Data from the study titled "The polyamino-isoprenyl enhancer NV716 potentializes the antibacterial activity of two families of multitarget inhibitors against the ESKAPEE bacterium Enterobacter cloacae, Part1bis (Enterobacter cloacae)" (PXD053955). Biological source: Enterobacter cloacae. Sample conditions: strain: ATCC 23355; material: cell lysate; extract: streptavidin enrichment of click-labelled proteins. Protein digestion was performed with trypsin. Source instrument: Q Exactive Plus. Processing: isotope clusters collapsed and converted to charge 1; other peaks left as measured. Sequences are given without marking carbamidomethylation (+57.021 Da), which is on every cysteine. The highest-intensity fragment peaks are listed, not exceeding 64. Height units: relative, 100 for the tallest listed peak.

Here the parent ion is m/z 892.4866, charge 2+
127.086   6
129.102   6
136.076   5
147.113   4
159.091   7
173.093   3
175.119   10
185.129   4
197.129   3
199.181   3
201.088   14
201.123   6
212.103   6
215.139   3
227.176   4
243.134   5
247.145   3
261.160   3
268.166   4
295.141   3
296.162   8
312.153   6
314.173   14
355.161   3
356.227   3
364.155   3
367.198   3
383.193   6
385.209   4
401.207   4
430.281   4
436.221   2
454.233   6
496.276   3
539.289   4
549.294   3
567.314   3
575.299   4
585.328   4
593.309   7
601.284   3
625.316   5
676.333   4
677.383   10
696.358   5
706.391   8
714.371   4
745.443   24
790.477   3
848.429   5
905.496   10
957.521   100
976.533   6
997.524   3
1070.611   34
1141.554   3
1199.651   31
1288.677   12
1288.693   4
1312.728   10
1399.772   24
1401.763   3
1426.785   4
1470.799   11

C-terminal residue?
Arginine, i.e. R.

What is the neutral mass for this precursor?
1782.959 Da, the result of (m/z minus 1.00728) times 2.

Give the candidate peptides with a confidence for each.
EALASLELPDGMGLIVR [high, 99%]

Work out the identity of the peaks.
a2 at 173.093, y1 at 175.119, internal AL at 185.129, internal LI-CO at 199.181, b2 at 201.088, internal SL at 201.123, internal LE-CO at 215.139, internal LI at 227.176, internal LE at 243.134, b3-H2O at 296.162, b3 at 314.173, b4-H2O at 367.198, internal LPDG at 383.193, b4 at 385.209, internal ASLE at 401.207, b5-H2O at 454.233, b6-H2O at 567.314, b6 at 585.328, b7-H2O at 696.358, b7 at 714.371, y7 at 745.443, y9 at 957.521, y10 at 1070.611, y11 at 1199.651, y12 at 1312.728, y13 at 1399.772, y14 at 1470.799

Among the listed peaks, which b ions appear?
b2, b3, b4, b6 and b7.

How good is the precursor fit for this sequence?
A theoretical m/z of 892.4848 puts the error at +2.1 ppm.